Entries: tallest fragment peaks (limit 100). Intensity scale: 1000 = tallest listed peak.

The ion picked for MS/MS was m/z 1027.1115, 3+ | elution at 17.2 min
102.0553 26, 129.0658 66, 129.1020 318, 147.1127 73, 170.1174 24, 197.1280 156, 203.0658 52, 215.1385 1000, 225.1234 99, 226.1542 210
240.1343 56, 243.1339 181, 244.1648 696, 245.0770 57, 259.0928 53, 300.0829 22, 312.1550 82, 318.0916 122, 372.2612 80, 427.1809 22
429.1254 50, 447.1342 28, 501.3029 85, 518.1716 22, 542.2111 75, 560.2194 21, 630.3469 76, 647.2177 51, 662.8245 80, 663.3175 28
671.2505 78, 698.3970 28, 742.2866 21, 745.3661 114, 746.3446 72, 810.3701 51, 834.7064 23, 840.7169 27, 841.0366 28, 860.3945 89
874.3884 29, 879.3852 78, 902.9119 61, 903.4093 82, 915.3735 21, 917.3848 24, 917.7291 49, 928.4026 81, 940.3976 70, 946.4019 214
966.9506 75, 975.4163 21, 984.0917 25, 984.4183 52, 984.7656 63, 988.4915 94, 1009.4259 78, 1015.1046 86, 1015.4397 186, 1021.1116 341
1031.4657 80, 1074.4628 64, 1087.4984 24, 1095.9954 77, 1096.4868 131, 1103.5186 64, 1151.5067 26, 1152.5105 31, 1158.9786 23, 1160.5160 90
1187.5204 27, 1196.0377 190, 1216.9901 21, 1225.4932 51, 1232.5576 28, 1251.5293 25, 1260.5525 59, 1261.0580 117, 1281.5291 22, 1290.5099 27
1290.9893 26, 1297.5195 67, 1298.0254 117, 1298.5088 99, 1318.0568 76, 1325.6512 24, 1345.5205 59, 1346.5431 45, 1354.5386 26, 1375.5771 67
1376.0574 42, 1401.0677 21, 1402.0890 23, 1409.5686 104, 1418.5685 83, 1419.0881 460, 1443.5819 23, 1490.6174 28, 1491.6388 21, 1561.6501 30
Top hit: EISDDEAEEEKGEKEEEDKDDEEKPK - 0.99
PTMs: none; Chemical formula: C124H195N31O60; Calculated mass: 3078.3161 Da; Share of listed intensity explained: 74%; Measured neutral mass: 3078.313 Da
Fragment matches: 147.1127 (y(1)), 244.1648 (y(2)), 372.2612 (y(3)), 501.3029 (y(4)), 630.3469 (y(5)), 745.3661 (y(6)), 860.3945 (y(7)), 988.4915 (y(8)), 1103.5186 (y(9)), 1232.5576 (y(10)), 874.3884 (y(14)++), 902.9119 (y(15)++), 966.9506 (y(16)++), 1031.4657 (y(17)++), 1095.9954 (y(18)++), 1160.5160 (y(19)++), 1196.0377 (y(20)++), 1260.5525 (y(21)++), 1318.0568 (y(22)++), 1375.5771 (y(23)++), 917.3848 (y(23)+++), 1419.0881 (y(24)++), 946.4019 (y(24)+++), 984.0917 (y(25)+++), 243.1339 (b(2)), 560.2194 (b(5)), 1225.4932 (b(21)++), 1354.5386 (b(23)++), 1418.5685 (b(24)++), 129.1020 (y(1)-H2O), 226.1542 (y(2)-H2O), 1087.4984 (y(18)-NH3++), 1151.5067 (y(19)-H2O++), 1187.5204 (y(20)-NH3++), 1251.5293 (y(21)-H2O++), 225.1234 (b(2)-H2O), 312.1550 (b(3)-H2O), 427.1809 (b(4)-H2O), 542.2111 (b(5)-H2O), 671.2505 (b(6)-H2O), 742.2866 (b(7)-H2O), 1443.5819 (b(13)-H2O), 915.3735 (b(16)-H2O++), 1158.9786 (b(20)-H2O++), 1216.9901 (b(21)-NH3++), 1345.5205 (b(23)-H2O++), 1409.5686 (b(24)-H2O++), 102.0553 (a(1)), 215.1385 (a(2)), 1021.1116 (p-H2O+++), 203.0658 (int(SD)), 245.0770 (int(DE)), 259.0928 (int(EE)), 300.0829 (int(SDD-H2O)), 318.0916 (int(SDD)), 447.1342 (int(SDDE)), 903.4093 (y(15)++ isotope), 984.4183 (y(25)+++ isotope), 1261.0580 (y(21)++ isotope)

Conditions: Biological source: Homo sapiens. Conditions of this sample: run type: fraction series; strain: MHCC97H; material: cells; health: hepatocellular carcinoma; method: Q Exactive, data-dependent LC-MS/MS. The peptide ions were fragmented by HCD.